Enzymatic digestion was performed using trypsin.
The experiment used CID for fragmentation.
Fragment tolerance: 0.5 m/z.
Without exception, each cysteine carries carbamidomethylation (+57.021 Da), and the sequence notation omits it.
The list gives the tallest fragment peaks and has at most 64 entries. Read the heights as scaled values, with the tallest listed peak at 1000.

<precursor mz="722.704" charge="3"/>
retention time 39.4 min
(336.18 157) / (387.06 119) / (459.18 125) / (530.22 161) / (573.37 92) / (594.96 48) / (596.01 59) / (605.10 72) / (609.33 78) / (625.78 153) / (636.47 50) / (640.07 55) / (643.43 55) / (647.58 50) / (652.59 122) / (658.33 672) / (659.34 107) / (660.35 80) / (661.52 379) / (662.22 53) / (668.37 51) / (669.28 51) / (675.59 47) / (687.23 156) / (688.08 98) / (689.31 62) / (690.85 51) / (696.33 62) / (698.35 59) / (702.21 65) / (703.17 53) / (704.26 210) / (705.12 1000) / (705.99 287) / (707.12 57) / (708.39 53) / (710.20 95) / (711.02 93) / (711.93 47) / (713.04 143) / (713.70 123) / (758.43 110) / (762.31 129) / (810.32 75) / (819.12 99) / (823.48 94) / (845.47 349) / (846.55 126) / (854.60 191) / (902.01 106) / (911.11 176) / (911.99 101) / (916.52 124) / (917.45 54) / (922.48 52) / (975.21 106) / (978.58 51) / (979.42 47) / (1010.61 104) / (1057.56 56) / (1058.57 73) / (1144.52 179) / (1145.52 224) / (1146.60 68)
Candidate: VMIHQPSGGASGQASDIAIQAK (99%)
Modifications: none | Elemental formula: C91H152N28O31S | Matched intensity: 47% | Bond coverage: 12 of 21 | Observed mass: 2165.090 Da | Residues whose order the peaks leave open: V1-Q5, P6-S7, G8-A10, S11-Q13
Ions assigned: [(705.12, "b15++"), (661.52, "b14++"), (845.47, "y8+"), (854.60, "b18++"), (911.11, "b19++"), (530.22, "y5+"), (687.23, "y15++"), (625.78, "b13++"), (762.31, "b16++"), (846.55, "y8+ iso1"), (459.18, "y4+"), (916.52, "y9+"), (758.43, "y7+"), (902.01, "b19-H2O++"), (975.21, "b20++"), (1010.61, "b21++"), (819.12, "b17++"), (609.33, "b5+"), (643.43, "y6+"), (917.45, "y9+ iso1"), (978.58, "b10+"), (594.96, "y12++")]